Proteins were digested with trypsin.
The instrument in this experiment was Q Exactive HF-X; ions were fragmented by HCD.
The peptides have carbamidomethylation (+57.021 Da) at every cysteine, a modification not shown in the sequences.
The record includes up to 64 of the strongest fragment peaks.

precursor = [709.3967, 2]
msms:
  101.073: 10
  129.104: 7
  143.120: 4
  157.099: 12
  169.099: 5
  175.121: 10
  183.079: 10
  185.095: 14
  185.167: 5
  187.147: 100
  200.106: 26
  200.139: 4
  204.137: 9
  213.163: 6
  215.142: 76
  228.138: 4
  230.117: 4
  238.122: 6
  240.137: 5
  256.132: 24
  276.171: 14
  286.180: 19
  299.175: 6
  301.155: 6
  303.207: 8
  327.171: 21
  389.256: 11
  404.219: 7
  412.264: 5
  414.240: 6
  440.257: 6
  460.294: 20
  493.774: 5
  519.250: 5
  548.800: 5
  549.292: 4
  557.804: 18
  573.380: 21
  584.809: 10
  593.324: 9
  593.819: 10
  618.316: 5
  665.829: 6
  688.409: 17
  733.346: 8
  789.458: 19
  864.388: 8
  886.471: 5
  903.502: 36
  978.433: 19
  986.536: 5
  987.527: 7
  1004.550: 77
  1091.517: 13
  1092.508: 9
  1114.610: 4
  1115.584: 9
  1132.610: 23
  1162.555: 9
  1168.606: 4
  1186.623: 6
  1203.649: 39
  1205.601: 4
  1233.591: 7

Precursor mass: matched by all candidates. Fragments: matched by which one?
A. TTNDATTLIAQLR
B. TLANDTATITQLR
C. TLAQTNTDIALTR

Choose C, TLAQTNTDIALTR.

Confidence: 0.99
Ions assigned: 187.147 = a2, 1004.550 = y9, 215.142 = b2, 1203.649 = y11, 903.502 = y8, 200.106 = AQ internal, 1132.610 = y10, 573.380 = y5, 460.294 = y4, 789.458 = y7, 286.180 = b3, 557.804 = y10-H2O++, 688.409 = y6, 276.171 = y2, 389.256 = y3, 101.073 = imm Q, 175.121 = y1, 593.819 = y11-NH3++, 593.324 = y11-H2O++, 1115.584 = y10-NH3, 987.527 = y9-NH3, 414.240 = b4, 301.155 = AQT internal, 1186.623 = y11-NH3, 986.536 = y9-H2O, 886.471 = y8-NH3, 493.774 = y9-H2O++, 1114.610 = y10-H2O, 230.117 = QT internal
Another precursor seems to contribute: SPAALNMDVDAEGK [z=2] - 185.095 = b2, 204.137 = y2, 256.132 = b3, 327.171 = b4, 404.219 = y4, 440.257 = b5, 519.250 = y5, 618.316 = y6, 733.346 = y7, 864.388 = y8, 978.433 = y9, 1091.517 = y10, 1162.555 = y11, 1233.591 = y12